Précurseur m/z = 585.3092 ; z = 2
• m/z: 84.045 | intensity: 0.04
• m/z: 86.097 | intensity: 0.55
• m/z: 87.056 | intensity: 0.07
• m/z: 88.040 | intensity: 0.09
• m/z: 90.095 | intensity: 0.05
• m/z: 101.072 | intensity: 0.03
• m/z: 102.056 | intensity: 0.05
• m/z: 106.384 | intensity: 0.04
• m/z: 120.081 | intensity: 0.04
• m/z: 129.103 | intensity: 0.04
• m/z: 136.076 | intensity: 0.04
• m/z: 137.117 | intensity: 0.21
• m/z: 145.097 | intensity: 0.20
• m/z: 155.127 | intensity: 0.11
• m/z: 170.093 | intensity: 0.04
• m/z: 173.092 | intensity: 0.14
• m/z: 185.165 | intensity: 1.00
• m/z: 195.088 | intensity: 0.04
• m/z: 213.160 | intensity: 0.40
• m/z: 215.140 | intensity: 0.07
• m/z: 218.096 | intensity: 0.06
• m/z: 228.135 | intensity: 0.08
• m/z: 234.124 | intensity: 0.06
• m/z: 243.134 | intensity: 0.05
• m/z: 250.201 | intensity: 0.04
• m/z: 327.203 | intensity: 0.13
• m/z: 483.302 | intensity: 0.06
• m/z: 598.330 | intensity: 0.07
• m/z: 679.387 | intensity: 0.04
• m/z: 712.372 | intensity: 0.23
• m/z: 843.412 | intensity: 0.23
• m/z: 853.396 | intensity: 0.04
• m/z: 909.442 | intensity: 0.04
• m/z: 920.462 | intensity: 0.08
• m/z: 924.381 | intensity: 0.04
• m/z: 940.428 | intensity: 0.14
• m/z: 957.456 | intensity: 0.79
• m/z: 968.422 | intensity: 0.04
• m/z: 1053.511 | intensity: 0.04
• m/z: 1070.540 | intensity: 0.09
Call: VLNMNDNTLK(+8)
Chance of being right: 99%
PTMs: a heavy SILAC label on K10 | Calculated monoisotopic mass: 1168.6002 Da | Cleavages seen: 7 of 9 | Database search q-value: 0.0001 | Residues the ladder does not order: N7-L9
Explained peaks: 86.097 is Imm-L/I, 87.056 is Imm-N, 88.040 is Imm-D, 137.117 is y1-H2O, 155.127 is y1, 185.165 is a2, 213.160 is b2, 215.140 is internal-TL, 228.135 is internal-LN, 250.201 is y2-H2O, 327.203 is b3, 483.302 is y4, 598.330 is y5, 712.372 is y6, 843.412 is y7, 940.428 is y8-NH3, 957.456 is y8, 1053.511 is y9-NH3, 1070.540 is y9

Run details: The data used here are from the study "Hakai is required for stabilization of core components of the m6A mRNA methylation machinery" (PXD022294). Origin (species): Drosophila melanogaster. Experimental condition: strain: S2R+; material: cells; silac mix: Hakai knockdown (heavy) vs lacZ control knockdown (light), forward. Proteins were digested with trypsin. Spectra were recorded on Q Exactive Plus using HCD fragmentation.